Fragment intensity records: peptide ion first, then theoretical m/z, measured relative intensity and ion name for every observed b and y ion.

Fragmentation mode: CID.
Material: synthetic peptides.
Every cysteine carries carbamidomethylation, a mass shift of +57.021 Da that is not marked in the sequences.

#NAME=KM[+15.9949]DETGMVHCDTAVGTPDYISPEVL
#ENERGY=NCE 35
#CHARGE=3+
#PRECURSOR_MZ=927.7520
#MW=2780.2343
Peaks
> 276.138:0.001 (b2)
> 311.131:0.001 (b5++)
> 339.642:0.001 (b6++)
> 360.213:0.005 (y3)
> 391.165:0.001 (b3)
> 405.162:0.001 (b7++)
> 457.266:0.153 (y4)
> 520.207:0.001 (b4)
> 523.226:0.006 (b9++)
> 544.298:0.127 (y5)
> 603.241:0.011 (b10++)
> 621.255:0.004 (b5)
> 657.382:0.022 (y6)
> 660.755:0.022 (b11++)
> 678.276:0.009 (b6)
> 711.278:0.026 (b12++)
> 746.797:0.106 (b13++)
> 796.331:0.424 (b14++)
> 820.445:0.031 (y7)
> 824.842:0.070 (b15++)
> 875.366:0.728 (b16++)
> 908.385:0.023 (b8)
> 937.435:0.003 (y17++)
> 981.406:0.056 (b18++)
> 1032.525:0.210 (y9)
> 1045.444:0.006 (b9)
> 1062.937:0.122 (b19++)
> 1119.479:0.884 (b20++)
> 1131.525:0.024 (y21++)
> 1133.573:0.030 (y10)
> 1162.995:1.000 (b21++)
> 1190.594:0.102 (y11)
> 1205.475:0.005 (b10)
> 1211.522:0.007 (b22++)
> 1253.559:0.017 (y23++)
> 1276.043:0.422 (b23++)
> 1289.662:0.038 (y12)
> 1320.502:0.005 (b11)
> 1325.577:0.085 (b24++)
> 1360.699:0.005 (y13)
> 1421.549:0.001 (b12)
> 1461.747:0.002 (y14)
> 1492.587:0.001 (b13)
> 1576.774:0.003 (y15)
> 1591.655:0.002 (b14)
> 1736.805:0.001 (y16)
> 1749.724:0.001 (b16)

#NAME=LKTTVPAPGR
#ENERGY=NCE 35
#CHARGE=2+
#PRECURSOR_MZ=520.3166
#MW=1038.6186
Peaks
> 175.119:0.007 (y1)
> 232.140:0.002 (y2)
> 242.186:0.161 (b2)
> 249.145:0.004 (y5++)
> 272.179:0.003 (b5++)
> 298.679:0.003 (y6++)
> 320.705:0.001 (b6++)
> 329.193:0.029 (y3)
> 343.234:0.041 (b3)
> 349.203:0.001 (y7++)
> 356.224:0.001 (b7++)
> 399.727:0.005 (y8++)
> 400.230:0.017 (y4)
> 433.261:0.006 (b9++)
> 444.282:0.026 (b4)
> 463.775:0.051 (y9++)
> 497.283:1.000 (y5)
> 543.350:0.437 (b5)
> 596.352:0.063 (y6)
> 640.403:0.007 (b6)
> 697.399:0.135 (y7)
> 711.440:0.020 (b7)
> 798.447:0.457 (y8)
> 808.493:0.003 (b8)
> 865.514:0.006 (b9)
> 926.542:0.001 (y9)

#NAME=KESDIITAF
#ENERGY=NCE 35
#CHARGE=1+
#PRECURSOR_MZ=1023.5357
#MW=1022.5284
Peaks
> 338.171:0.003 (y3)
> 345.177:0.009 (b3)
> 451.255:0.006 (y4)
> 460.204:0.080 (b4)
> 564.339:0.005 (y5)
> 573.288:0.155 (b5)
> 679.366:0.002 (y6)
> 686.372:0.467 (b6)
> 766.398:0.004 (y7)
> 787.420:0.292 (b7)
> 858.457:1.000 (b8)
> 895.441:0.010 (y8)

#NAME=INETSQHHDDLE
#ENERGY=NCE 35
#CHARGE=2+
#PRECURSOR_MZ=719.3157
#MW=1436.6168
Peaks
> 228.134:0.032 (b2)
> 261.145:0.026 (y2)
> 357.177:0.037 (b3)
> 376.171:0.005 (y3)
> 458.225:0.027 (b4)
> 474.220:0.008 (b8++)
> 491.198:0.010 (y4)
> 531.734:0.089 (b9++)
> 541.231:0.016 (y9++)
> 545.257:0.004 (b5)
> 589.247:1.000 (b10++)
> 605.752:0.119 (y10++)
> 628.257:0.133 (y5)
> 645.789:0.756 (b11++)
> 662.774:0.255 (y11++)
> 673.315:0.024 (b6)
> 765.316:0.126 (y6)
> 810.374:0.057 (b7)
> 893.375:0.025 (y7)
> 947.433:0.056 (b8)
> 980.407:0.149 (y8)
> 1062.460:0.055 (b9)
> 1081.454:0.158 (y9)
> 1177.487:0.071 (b10)
> 1210.497:0.073 (y10)
> 1290.571:0.007 (b11)
> 1324.540:0.009 (y11)